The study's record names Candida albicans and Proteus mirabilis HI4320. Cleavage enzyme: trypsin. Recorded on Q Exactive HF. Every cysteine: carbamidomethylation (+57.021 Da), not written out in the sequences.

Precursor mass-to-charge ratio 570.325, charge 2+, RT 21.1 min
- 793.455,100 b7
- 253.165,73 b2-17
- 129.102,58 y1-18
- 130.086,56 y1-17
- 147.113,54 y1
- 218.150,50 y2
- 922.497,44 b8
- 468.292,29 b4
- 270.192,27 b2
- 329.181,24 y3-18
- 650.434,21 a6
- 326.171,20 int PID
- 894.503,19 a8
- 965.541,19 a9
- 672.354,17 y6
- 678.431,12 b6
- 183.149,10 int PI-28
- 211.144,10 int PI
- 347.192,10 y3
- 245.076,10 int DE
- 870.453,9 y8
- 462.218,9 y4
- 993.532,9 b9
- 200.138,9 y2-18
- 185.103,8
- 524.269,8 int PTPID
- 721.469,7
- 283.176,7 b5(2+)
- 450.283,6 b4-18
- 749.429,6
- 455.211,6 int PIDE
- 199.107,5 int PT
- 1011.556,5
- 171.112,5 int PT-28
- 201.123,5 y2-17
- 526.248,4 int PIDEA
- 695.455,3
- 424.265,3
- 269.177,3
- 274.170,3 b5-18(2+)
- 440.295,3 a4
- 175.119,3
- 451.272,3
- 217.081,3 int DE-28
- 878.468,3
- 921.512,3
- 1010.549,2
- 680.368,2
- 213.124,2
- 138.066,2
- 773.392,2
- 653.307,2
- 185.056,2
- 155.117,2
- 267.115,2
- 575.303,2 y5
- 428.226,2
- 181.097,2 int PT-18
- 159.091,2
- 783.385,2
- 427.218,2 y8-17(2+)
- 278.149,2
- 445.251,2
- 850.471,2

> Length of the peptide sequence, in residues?
The peptide is 10 residues long.

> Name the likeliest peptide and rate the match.
IRPTPIDEAK
P(correct): 0.99

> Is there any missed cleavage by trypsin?
Count: 0.

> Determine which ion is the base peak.
That peak, m/z 793.455, is b7: the first 7 residues (IRPTPID), charge 1+.